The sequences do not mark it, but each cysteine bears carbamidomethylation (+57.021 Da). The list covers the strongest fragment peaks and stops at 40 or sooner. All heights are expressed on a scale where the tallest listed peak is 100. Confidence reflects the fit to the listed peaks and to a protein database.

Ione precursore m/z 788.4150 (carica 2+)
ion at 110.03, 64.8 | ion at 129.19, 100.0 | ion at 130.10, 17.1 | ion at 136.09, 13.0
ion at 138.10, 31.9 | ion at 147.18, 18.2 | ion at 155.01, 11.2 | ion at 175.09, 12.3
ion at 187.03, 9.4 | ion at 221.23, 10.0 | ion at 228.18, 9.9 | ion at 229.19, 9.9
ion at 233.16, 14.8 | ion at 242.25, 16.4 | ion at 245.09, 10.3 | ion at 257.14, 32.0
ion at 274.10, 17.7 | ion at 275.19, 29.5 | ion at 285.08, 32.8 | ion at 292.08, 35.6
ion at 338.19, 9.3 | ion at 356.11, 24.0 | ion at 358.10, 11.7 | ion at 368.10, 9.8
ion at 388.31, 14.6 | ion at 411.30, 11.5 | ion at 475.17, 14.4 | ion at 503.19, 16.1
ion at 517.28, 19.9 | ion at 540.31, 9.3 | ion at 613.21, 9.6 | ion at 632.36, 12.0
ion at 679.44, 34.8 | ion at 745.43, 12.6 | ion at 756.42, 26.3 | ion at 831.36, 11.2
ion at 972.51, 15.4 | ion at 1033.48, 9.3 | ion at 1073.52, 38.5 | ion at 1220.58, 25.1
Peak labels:
147.18	y1 +K
275.19	y2 +K
388.31	y3 +L
517.28	y4 +E
632.36	y5 +D
745.43	y6 +L
972.51	y8 +NL
1073.52	y9 +T
1220.58	y10 +F
679.44	y11^2 +H
356.11	b3 +AM[Oxidation]H
503.19	b4 +F
831.36	b7 +TNL
257.14	y2-H2O
338.19	b3-H2O
475.17	a4
129.19	y1-H2O or y2-H2O^2
110.03	Imm-H
Candidate peptides:
* AM[Oxidation]HFTNLLDELKK, near certain, 99%
Mods: oxidation on M2
Calculated mass: 1574.8127 Da
Share of listed intensity explained: 59%
Bond coverage: 10 of 12
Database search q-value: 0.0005
Species: Salmonella phage
Neutral mass: 1574.815 Da
Peptide ends: one end was not made by the enzyme
Residues whose order the peaks leave open: A1-M2, N6-L7

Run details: The sample is from Salmonella phage SPN3US. Sample conditions: material: cells; medium: M9CA medium with glucose. Digested with trypsin. Data were collected on Orbitrap Fusion Lumos. The fragment scans are low resolution (about ±0.5 m/z).